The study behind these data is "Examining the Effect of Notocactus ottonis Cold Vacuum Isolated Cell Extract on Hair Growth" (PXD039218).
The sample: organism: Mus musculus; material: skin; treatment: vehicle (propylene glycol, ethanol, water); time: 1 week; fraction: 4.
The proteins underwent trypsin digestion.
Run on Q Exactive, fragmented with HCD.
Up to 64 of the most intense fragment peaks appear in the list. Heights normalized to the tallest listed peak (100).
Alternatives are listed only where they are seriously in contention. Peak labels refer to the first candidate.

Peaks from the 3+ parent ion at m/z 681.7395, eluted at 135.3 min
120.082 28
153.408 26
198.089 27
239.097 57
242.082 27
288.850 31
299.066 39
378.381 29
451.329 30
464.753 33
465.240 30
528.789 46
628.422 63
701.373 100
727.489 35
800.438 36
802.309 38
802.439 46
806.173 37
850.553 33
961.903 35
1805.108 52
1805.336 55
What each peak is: y6 628.42, y7 +V 727.49, b4 701.37, b5 +V 800.44, F immonium 120.08
First choice: [TMT6plex]-IEDNVQQFLVLLVAGR - fairly high
Mods: a TMT 6/10/11-plex tag on the N-terminus
Molecular formula: C90[13C]4H156N23[15N]O26
Precursor error: +11.7 ppm
Explained intensity: 28%
Bond coverage: 4 of 15
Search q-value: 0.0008
From protein: Collagen alpha-3(VI) chain (Col6a3, E9PWQ3)
Location: 935-950
Observed mass: 2042.197 Da